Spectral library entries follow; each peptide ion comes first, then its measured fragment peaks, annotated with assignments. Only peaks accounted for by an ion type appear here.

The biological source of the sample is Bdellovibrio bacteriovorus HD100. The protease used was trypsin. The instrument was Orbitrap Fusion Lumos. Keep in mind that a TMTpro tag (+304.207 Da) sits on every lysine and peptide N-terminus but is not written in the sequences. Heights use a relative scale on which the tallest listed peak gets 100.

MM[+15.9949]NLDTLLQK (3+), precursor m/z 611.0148
217.081 Th, 12 int(DT)
281.678 Th, 11 y2-NH3(2+)
305.214 Th, 15 whole tag
436.254 Th, 38 b1
451.319 Th, 100 y1
561.367 Th, 9 y2-H2O
562.351 Th, 46 y2-NH3
579.377 Th, 94 y2
583.289 Th, 38 b2
633.333 Th, 13 b3-CH4SO
692.462 Th, 50 y3
697.332 Th, 92 b3
746.417 Th, 7 b4-CH4SO
782.422 Th, 8 a4
805.546 Th, 8 y4
810.415 Th, 22 b4
861.443 Th, 14 b5-CH4SO
906.597 Th, 5 y5
925.441 Th, 17 b5
962.490 Th, 8 b6-CH4SO
998.494 Th, 4 a6
1008.479 Th, 30 b6-H2O
1021.619 Th, 3 y6
1026.492 Th, 26 b6
1111.582 Th, 3 a7
1121.559 Th, 2 b7-H2O
1139.573 Th, 6 b7
Estimated probability: 98%